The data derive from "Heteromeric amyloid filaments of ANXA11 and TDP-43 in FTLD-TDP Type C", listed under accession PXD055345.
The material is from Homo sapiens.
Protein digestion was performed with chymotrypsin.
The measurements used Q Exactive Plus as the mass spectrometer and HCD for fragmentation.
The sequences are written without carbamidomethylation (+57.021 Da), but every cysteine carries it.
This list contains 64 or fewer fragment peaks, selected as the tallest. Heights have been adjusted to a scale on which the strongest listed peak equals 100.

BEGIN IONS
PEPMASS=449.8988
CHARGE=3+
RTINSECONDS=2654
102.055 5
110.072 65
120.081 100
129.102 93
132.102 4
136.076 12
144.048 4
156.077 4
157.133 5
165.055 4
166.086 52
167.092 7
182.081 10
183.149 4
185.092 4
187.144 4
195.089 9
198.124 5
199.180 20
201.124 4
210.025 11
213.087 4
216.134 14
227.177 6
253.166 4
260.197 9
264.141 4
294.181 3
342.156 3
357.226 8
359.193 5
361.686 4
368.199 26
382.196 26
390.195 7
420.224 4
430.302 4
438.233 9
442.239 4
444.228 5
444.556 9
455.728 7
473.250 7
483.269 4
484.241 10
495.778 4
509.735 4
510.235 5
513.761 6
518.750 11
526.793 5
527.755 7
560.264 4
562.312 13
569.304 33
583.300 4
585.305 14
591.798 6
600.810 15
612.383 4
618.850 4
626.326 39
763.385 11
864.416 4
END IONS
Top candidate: RLSPDGHFGSKF, probability 0.99
Modified residues: none | Error: +1.1 ppm | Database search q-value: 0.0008 | Taxon: Homo sapiens | Cleavage: one end was not made by the enzyme | Order not fixed by the main ion series: R1-S3, P4-D5
Explained peaks: 120.081 imm F, 110.072 imm H, 166.086 y1, 626.326 b6, 569.304 b5, 382.196 b7(2+), 585.305 y5, 216.134 int SK, 763.385 b7, 518.750 b10-18(2+), 484.241 b9(2+), 195.089 int GH, 438.233 y4, 357.226 b3, 527.755 b10(2+), 390.195 y7(2+), 167.092 int GH-28, 455.728 b8(2+), 591.798 b11(2+), 198.124 int SK-18, 444.228 p-17(3+), 185.092 int SP, 253.166 b2-17, 420.224 y4-18, 361.686 y6(2+), 201.124 int LS, 213.087 int PD, 294.181 y2, 342.156 int GHF